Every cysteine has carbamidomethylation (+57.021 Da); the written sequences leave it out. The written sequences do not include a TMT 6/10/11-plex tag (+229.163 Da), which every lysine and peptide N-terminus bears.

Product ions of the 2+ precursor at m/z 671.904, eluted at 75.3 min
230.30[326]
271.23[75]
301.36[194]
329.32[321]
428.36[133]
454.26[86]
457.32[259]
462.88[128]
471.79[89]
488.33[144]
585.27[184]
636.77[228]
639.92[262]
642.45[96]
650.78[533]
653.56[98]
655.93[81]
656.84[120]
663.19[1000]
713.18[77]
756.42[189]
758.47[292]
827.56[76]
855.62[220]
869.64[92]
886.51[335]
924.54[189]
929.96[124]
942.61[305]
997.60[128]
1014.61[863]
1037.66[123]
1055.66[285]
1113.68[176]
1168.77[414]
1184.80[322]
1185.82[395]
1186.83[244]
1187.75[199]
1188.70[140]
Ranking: {"VQQGNVSILR": 0.99}
PTMs: only the fixed ones | Molecular formula: C55[13C]4H104N17[15N]O17 | Monoisotopic mass: 1341.7931 Da | Bond coverage: 9 of 9 | Source protein: Nuclear pore complex protein (PAPYR_5333, A0ABQ8UJ38) | Protein positions: 1179-1188 | Protein's organism: Paratrimastix pyriformis
Annotated peaks:
* 663.19 = parent-H2O 2+
* 1014.61 = y9
* 1168.77 = b9
* 886.51 = y8
* 329.32 = b1
* 942.61 = b7
* 758.47 = y7
* 1055.66 = b8
* 457.32 = b2
* 855.62 = b6
* 301.36 = a1
* 756.42 = b5
* 924.54 = b7-H2O
* 585.27 = b3
* 488.33 = y4
* 997.60 = y9-NH3
* 1037.66 = b8-H2O
* 642.45 = b4
* 827.56 = a6
* 271.23 = y2-NH3

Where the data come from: Species sampled: Paratrimastix pyriformis. Sample conditions: material: cells; tmt channels: differential centrifugation subcellular fractions (LOPIT). Peptides were generated by digestion with trypsin. Mass spectrometer: Orbitrap Fusion. Fragmentation method: CID. Expect fragment mass errors of up to 0.5 m/z.